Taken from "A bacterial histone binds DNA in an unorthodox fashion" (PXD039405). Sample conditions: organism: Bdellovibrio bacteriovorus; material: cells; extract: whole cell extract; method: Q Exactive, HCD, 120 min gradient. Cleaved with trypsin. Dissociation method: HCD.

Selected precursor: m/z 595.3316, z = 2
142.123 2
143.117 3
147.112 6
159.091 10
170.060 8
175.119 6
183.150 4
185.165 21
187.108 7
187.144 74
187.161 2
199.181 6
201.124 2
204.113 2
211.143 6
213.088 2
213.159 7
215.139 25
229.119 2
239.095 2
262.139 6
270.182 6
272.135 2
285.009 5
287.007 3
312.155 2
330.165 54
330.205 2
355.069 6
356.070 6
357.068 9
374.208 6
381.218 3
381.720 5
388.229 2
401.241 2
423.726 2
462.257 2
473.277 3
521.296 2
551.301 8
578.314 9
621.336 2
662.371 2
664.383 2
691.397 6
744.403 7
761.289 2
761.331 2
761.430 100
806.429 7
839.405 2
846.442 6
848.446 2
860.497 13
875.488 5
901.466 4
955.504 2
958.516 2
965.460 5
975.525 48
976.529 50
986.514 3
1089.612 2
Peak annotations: [(175.119, "y1 +R"), (388.229, "y3 +VN"), (664.383, "y5 +LY"), (761.430, "y6 +P"), (381.218, "y6^2"), (860.497, "y7 +V"), (975.525, "y8 +D"), (215.139, "b2 +TI"), (330.165, "b3 +D"), (272.135, "y2-NH3"), (744.403, "y6-NH3"), (312.155, "b3-H2O"), (187.144, "a2"), (183.150, "PL-CO internal"), (201.124, "ID-CO internal"), (211.143, "PL internal"), (229.119, "ID internal"), (374.208, "PLY internal"), (473.277, "VPLY internal")]
Best hit: TIDVPLYVNR, probability 99%
Modified residues: none | Formula: C54H88N14O16 | Calculated mass: 1188.6503 Da | Intensity explained: 59% | Cleavages seen: 6 of 9 | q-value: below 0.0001 | Protein match: Uncharacterized protein (B9G79_01140, A0A1Z3N470) | Residues: 191-200 | Residues whose order the peaks leave open: T1-I2, L6-Y7, V8-N9
Probable co-eluting peptide: VIGLDIGSSSIK (2+), giving y1 147.112, b2 213.159, b3 270.182, y5 521.296, y6 578.314, y7 691.397, y8 806.429, y10 976.529, y11 1089.612